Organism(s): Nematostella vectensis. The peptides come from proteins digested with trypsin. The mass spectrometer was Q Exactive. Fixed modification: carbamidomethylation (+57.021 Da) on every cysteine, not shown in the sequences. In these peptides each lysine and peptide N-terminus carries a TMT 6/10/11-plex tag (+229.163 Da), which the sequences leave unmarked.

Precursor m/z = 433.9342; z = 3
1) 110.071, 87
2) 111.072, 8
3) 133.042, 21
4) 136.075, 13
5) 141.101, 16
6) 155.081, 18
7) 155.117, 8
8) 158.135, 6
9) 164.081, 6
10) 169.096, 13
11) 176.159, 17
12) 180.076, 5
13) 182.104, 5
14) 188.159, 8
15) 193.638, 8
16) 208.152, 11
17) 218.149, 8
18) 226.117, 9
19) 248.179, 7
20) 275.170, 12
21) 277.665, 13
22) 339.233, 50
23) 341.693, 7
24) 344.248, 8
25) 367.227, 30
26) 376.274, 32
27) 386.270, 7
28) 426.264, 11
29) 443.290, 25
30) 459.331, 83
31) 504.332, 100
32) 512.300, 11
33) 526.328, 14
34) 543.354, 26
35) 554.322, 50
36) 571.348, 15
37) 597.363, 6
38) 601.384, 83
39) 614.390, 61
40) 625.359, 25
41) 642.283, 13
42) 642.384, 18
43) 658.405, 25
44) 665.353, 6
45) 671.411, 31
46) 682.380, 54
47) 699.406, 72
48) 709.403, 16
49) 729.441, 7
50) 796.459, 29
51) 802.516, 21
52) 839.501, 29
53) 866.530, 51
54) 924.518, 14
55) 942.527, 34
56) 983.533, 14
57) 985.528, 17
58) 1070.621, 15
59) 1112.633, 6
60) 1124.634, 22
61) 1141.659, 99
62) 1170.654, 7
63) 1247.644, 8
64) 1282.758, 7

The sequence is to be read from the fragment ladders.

The precursor m/z of 433.9342 at charge 3+ translates to a neutral mass of 1298.781 Da.

y series from the C-terminal end, starting value H2O + H+ (19.018):
y1 376.274: +357.256 = K(+229.16)
y(n) 504.332: +128.058 = a gap that may be Q, or A + G (this step gives no order)
y(n) 601.384: +97.052 = P
y(n) 658.405: +57.021 = G
y(n) 729.441: +71.036 = A
MH+ - last y ion: 570.35 = an unresolved gap

b series, reading in from the N-terminus, initial value a proton (1.007):
b1 386.270: +385.263 = R with the terminal +229.16
b2 443.290: +57.020 = G
b3 571.348: +128.058 = Q
b4 642.384: +71.036 = A
b5 699.406: +57.022 = G
b6 796.459: +97.053 = P
b(n) 924.518: +128.059 = a gap that may be Q, or A + G (this step gives no order)
End of the b ladder to MH+ - H2O: 357.26 = K(+229.16)

Result: RGQAGP[gap 128.059]K, incomplete where a mass is shown.

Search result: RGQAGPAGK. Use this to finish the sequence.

Gap 128.059 -> AG (128.059)
Whole peptide: calculated 1298.782 Da, measured 1298.781.

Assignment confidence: 0.99
Fragment annotation:
504.33	y3
601.38	y4
699.41	b5
614.39	a4
682.38	b5-NH3
554.32	b3-NH3
376.27	y1
671.41	a5
796.46	b6
543.35	a3
658.41	y5
625.36	b4-NH3
443.29	b2
642.38	b4
571.35	b3
924.52	b8
277.67	b3-NH3++
426.26	b2-NH3
226.12	internal AGP
193.64	b1++
341.69	b5-NH3++
386.27	b1
729.44	y6